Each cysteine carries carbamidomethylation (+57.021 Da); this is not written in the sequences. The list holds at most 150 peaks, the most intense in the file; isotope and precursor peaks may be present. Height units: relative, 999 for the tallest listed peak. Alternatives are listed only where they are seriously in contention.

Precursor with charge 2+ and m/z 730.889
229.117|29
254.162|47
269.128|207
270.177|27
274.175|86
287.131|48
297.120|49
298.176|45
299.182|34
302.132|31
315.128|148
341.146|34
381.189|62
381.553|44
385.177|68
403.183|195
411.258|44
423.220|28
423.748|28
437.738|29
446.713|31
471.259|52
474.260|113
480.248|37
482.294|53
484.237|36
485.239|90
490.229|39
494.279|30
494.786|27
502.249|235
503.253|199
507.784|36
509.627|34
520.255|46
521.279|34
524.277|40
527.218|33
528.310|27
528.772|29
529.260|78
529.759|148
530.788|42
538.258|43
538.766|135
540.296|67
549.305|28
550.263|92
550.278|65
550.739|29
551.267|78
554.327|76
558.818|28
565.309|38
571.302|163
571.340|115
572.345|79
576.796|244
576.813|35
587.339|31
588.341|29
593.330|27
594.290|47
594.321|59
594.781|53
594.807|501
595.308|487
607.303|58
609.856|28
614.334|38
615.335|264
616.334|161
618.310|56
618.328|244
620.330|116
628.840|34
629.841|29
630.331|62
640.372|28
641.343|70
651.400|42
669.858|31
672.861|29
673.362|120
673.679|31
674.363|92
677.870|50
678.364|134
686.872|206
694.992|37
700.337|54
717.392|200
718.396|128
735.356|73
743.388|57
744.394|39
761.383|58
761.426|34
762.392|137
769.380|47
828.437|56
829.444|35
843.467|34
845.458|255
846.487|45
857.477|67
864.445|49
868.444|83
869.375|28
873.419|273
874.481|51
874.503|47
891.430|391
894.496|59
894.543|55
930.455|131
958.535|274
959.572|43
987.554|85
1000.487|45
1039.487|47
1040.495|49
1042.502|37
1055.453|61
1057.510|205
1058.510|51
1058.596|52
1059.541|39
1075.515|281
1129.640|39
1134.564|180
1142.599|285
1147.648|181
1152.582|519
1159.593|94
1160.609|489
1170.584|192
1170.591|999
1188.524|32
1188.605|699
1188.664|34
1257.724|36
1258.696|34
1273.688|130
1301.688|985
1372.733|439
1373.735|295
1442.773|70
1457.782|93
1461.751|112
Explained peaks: 521.28 y4; 618.33 y5; 717.39 y6; 845.46 y7; 958.54 y8; 403.18 b4; 502.25 b5; 615.34 b6; 743.39 b7; 554.33 y5-CH4SO; 828.44 y7-NH3; 894.54 y8-CH4SO; 471.26 y8-NH3++; 620.33 y11-H2O++; 385.18 b4-H2O; 484.24 b5-H2O; 587.34 a6; 503.25 b5 isotope; 588.34 a6 isotope; 616.33 b6 isotope; 718.40 y6 isotope; 744.39 b7 isotope; 829.44 y7-NH3 isotope
Top candidate: TTAEVIQVPNM[+15.9949]LK as its M+1 isotope [low]

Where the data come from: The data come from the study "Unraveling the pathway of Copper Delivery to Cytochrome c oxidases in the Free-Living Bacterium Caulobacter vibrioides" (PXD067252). Organism of origin: Caulobacter vibrioides NA1000. Conditions of this sample: strain: NA1000; material: whole cells. The digestion used trypsin. Note that the instrument was timsTOF Pro.